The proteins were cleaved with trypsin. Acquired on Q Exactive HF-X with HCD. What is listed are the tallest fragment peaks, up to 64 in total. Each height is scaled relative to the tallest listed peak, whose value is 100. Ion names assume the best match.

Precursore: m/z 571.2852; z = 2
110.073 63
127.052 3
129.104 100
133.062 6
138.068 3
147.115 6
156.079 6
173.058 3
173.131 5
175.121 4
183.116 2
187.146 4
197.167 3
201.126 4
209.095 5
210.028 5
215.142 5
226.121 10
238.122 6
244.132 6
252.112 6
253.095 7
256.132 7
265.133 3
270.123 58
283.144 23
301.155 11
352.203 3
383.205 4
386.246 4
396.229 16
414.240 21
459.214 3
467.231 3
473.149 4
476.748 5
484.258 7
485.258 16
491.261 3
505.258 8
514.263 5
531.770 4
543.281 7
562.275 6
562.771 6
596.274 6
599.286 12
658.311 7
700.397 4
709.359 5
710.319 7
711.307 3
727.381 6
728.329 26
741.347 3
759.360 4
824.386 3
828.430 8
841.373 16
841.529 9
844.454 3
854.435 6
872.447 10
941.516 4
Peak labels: 110.07 [immonium H]; 133.06 [y1]; 173.06 [b2]; 187.15 [int. TI-28]; 215.14 [int. TI]; 244.13 [int. DK]; 252.11 [y2-18]; 253.10 [y2-17]; 270.12 [y2]; 283.14 [b3-18]; 301.16 [b3]; 352.20 [int. TIH]; 383.21 [y3]; 386.25 [a4]; 396.23 [b4-18]; 414.24 [b4]; 459.21 [int. LEDT]; 467.23 [y4-17]; 476.75 [y8-17^2]; 484.26 [y4]; 485.26 [y8^2]; 505.26 [b9^2]; 543.28 [b5]; 562.28 [p-18^2]; 562.77 [p-17^2]; 599.29 [y5]; 658.31 [b6]; 710.32 [y6-18]; 711.31 [y6-17]; 728.33 [y6]; 741.35 [b7-18]; 759.36 [b7]; 824.39 [y7-17]; 844.45 [a8]; 854.44 [b8-18]; 872.45 [b8]
Suggested sequence: GDKLEDTIHN
Probability correct: 99%
Theoretical neutral mass: 1140.5411 Da
Precursor mass error: +12.9 ppm
Matched intensity: 61%
Bonds covered: 8 of 9
Protein's organism: Leuconostoc gasicomitatum
Termini: one end was not made by the enzyme